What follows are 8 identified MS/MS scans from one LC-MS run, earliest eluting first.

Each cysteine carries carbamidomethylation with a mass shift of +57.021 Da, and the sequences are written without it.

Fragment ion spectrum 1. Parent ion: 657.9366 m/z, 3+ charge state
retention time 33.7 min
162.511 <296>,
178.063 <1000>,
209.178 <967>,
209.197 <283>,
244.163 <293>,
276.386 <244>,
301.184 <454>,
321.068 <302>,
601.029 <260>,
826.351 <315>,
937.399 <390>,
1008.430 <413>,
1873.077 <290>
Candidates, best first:
* CCAAEDKEACFAEEGPK [0.90]
Calculated mass: 1970.7808 Da | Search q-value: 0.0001 | Source protein: Albumin (ALB, P49064) | Measured neutral mass: 1970.788 Da
Ions assigned: y3 at 301.184 | y9 at 1008.430 | y8 at 937.399 | y15 2+ at 826.351 | b2 at 321.068 | y2 at 244.163

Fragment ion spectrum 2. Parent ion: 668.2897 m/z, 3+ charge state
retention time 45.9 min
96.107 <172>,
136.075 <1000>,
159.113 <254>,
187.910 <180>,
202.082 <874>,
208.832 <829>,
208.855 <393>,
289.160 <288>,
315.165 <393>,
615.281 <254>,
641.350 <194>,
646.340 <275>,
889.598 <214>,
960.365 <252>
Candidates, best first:
* IRLEETDDADDDYYGGR [0.90]
Calculated mass: 2001.8552 Da | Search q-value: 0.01 | Source protein: Calpain-1 catalytic subunit (IARS1, A0ABI7ZY33) | Measured neutral mass: 2001.847 Da
Ions assigned: Imm-Y at 136.075 | y3 at 289.160 | y5 at 615.281 | y8 at 960.365 | b5 at 641.350

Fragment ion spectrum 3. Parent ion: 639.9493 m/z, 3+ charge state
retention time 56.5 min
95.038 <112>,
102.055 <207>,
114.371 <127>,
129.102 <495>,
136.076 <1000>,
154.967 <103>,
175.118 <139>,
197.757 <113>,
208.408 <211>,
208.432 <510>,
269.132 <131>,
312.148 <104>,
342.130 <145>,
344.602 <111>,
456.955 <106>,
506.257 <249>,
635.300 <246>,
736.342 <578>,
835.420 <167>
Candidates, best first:
* TPEDGGYAYEVTEETTR [0.90]
Calculated mass: 1916.8276 Da | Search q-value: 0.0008 | Source protein: Microtubule associated protein 1B (MAP1B, A0ABI7Y8G7) | Measured neutral mass: 1916.826 Da
Ions assigned: Imm-Y at 136.076 | y6 at 736.342 | y4 at 506.257 | y5 at 635.300 | Imm-E at 102.055 | y7 at 835.420 | internal PED at 342.130 | y1 at 175.118

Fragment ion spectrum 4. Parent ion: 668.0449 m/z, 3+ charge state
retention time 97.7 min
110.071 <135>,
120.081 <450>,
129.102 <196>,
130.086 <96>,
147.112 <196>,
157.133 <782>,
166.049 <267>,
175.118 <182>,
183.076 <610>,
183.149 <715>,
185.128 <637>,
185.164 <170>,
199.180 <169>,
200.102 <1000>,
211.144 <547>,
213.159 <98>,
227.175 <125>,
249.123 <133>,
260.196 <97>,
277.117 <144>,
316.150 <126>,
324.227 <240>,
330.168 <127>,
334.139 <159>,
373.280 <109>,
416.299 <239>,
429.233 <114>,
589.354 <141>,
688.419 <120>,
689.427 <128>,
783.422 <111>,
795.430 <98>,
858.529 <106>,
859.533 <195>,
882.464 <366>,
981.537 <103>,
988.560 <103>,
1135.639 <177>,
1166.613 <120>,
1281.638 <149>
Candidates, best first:
* AIVPILLDANVSTYDKIR as its M+1 isotope [0.90]
Calculated mass: 2000.1306 Da | Measured neutral mass: 2001.113 Da (M+1 peak)
Ions assigned: a2 at 157.133 | b2 at 185.128 | y7 at 882.464 | internal PIL at 324.227 | y3 at 416.299 | y1 at 175.118 | y11 at 1281.638 | y10 at 1166.613 | y8 at 981.537 | y6 at 795.430

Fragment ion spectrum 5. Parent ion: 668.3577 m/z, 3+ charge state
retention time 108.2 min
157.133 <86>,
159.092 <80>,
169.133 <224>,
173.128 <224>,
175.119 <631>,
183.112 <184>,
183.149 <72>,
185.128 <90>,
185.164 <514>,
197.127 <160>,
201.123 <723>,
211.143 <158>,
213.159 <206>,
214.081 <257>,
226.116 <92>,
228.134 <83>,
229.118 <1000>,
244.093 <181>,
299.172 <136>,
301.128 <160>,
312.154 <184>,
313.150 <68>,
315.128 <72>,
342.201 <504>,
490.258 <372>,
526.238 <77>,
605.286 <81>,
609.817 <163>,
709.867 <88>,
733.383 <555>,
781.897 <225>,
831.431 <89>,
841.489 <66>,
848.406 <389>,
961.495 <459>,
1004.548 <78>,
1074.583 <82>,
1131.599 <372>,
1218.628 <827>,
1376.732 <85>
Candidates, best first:
* IDLVGSSISGILDKDLSDR [0.99]
Calculated mass: 2002.0582 Da | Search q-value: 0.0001 | Source protein: SH3 domain-containing protein (SH3KBP1, A0ABI7VY05) | Measured neutral mass: 2002.051 Da
Ions assigned: b2 at 229.118 | y11 at 1218.628 | a2 at 201.123 | y1 at 175.119 | y6 at 733.383 | internal LV-CO at 185.164 | b3 at 342.201 | y8 at 961.495 | y7 at 848.406 | y4 at 490.258 | y10 at 1131.599 | y15 2+ at 781.897 | internal LV at 213.159 | y11 2+ at 609.817 | y16 2+ at 831.431 | y13 2+ at 709.867 | y9 at 1074.583 | y5 at 605.286

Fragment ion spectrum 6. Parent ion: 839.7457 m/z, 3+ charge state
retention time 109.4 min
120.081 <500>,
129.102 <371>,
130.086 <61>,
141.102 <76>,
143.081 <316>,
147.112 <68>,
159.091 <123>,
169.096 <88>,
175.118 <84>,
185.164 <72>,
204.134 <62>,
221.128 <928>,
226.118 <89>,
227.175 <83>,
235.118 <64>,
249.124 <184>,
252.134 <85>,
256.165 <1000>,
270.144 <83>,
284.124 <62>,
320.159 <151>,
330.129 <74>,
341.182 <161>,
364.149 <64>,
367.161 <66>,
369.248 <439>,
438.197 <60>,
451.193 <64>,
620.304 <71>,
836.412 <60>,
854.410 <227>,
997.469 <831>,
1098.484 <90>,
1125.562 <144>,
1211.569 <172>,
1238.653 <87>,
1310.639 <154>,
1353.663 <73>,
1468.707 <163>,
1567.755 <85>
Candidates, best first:
* TFDPATAFVVDDLKPNTEYAFR [0.90]
Calculated mass: 2516.2224 Da | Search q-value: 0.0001 | Source protein: protein-tyrosine-phosphatase (PTPRS, A0ABI7YYT5) | Measured neutral mass: 2516.215 Da
Ions assigned: a2 at 221.128 | y8 at 997.469 | Imm-F at 120.081 | b2 at 249.124 | y12 at 1468.707 | internal PATA at 341.182 | internal TAF at 320.159 | y9 at 1125.562 | internal PA at 169.096 | y10 at 1238.653 | internal PAT-H2O at 252.134 | y13 at 1567.755 | y1 at 175.118 | internal PAT at 270.144 | internal PA-CO at 141.102 | internal VDD at 330.129 | y11 at 1353.663 | b3 at 364.149 | internal DPA at 284.124

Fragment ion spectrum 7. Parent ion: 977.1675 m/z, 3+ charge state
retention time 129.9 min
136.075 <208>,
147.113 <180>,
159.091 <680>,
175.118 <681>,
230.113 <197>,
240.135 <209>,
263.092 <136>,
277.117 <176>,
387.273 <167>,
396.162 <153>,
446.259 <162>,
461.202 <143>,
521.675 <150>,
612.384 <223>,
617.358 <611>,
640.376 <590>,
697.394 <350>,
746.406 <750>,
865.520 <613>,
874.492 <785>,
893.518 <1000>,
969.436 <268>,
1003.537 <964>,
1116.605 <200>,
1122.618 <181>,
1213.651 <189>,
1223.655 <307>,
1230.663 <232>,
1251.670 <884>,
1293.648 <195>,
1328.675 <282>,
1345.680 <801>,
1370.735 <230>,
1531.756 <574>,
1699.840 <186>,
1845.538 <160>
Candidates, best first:
* LREQIGPVTQEFWDNLEKETEVLR [0.99]
Calculated mass: 2928.4981 Da | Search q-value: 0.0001 | Source protein: Apolipoprotein A-I (APOA1, A0ABI7YH13) | Measured neutral mass: 2928.481 Da
Ions assigned: b8 at 893.518 | y8 at 1003.537 | b11 at 1251.670 | y11 at 1345.680 | y7 at 874.492 | y6 at 746.406 | y1 at 175.118 | Imm-W at 159.091 | a8 at 865.520 | y5 at 617.358 | b5 at 640.376 | y12 at 1531.756 | b6 at 697.394 | y11-NH3 at 1328.675 | y10 at 1230.663 | a5 at 612.384 | y9 at 1116.605 | internal TQ at 230.113 | y10-NH3 at 1213.651 | b14 at 1699.840 | b10 at 1122.618 | internal EF at 277.117 | y3 at 387.273

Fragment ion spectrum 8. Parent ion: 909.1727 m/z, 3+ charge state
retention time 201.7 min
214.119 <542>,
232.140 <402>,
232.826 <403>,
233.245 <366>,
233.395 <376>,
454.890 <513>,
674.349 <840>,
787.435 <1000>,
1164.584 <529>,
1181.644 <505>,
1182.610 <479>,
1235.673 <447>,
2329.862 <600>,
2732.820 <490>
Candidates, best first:
* VNIQDFIHLTPVLTSFILNQVTGR [0.90]
Calculated mass: 2724.4963 Da | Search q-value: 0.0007 | Source protein: L-serine ammonia-lyase (SRR, A0ABI8AIH8) | Measured neutral mass: 2724.496 Da
Ions assigned: y7 at 787.435 | y6 at 674.349 | b2 at 214.119 | b10-NH3 at 1164.584 | b10 at 1181.644 | y11 at 1235.673 | y2 at 232.140

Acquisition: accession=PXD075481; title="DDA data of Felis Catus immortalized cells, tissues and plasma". The sample under study is from Felis catus. Resource study building a PeptideAtlas of the domestic cat proteome from immortalized feline cell lines, several tissues and serum using DDA proteomics. Tissues come from a single healthy cat, acquired as technical replicate runs; the aim is identification coverage, not comparison between groups. Sample conditions: material: brain tissue; health: healthy. Cleavage enzyme: trypsin. The mass spectrometer used was Q Exactive HF, with HCD as the fragmentation method.